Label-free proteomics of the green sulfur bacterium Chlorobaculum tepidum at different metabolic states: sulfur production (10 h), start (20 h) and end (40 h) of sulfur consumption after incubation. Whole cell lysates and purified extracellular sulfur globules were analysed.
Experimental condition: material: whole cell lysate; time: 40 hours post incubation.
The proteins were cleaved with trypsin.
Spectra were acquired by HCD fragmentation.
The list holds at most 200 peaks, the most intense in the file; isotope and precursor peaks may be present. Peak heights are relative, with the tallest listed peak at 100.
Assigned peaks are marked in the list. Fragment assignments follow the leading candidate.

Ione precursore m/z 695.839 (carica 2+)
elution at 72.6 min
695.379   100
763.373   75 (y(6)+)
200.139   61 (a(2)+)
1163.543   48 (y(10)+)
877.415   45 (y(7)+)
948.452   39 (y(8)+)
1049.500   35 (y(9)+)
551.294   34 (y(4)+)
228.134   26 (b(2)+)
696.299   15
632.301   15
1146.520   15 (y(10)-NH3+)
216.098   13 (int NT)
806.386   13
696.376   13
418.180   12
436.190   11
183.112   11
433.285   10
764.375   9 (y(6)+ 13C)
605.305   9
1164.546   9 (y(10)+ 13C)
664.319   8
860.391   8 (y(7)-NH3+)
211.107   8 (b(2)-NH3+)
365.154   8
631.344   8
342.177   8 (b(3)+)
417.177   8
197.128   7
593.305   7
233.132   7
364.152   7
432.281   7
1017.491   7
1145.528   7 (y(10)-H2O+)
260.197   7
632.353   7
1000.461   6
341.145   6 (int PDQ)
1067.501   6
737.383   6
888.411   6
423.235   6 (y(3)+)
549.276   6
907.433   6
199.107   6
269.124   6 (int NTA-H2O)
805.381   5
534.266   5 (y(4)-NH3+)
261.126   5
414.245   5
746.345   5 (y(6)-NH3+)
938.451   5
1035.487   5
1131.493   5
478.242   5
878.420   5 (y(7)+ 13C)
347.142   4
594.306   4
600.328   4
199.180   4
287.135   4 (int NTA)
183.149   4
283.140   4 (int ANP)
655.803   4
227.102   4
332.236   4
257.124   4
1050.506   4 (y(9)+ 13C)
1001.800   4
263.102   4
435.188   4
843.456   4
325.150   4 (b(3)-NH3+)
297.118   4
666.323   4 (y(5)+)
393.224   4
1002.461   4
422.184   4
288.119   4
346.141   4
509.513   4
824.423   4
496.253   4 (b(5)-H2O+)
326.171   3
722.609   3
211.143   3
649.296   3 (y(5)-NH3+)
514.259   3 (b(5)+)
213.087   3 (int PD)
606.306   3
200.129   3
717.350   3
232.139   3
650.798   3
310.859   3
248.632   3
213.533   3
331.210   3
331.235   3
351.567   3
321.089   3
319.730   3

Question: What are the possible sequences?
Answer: NLNTANPDQFTR (confident, 99%)

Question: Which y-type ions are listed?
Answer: y3, y4, y5, y6, y7, y8, y9 and y10.

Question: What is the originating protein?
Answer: NurA domain-containing protein (CT1914, Q8KB75), residues 390 to 401.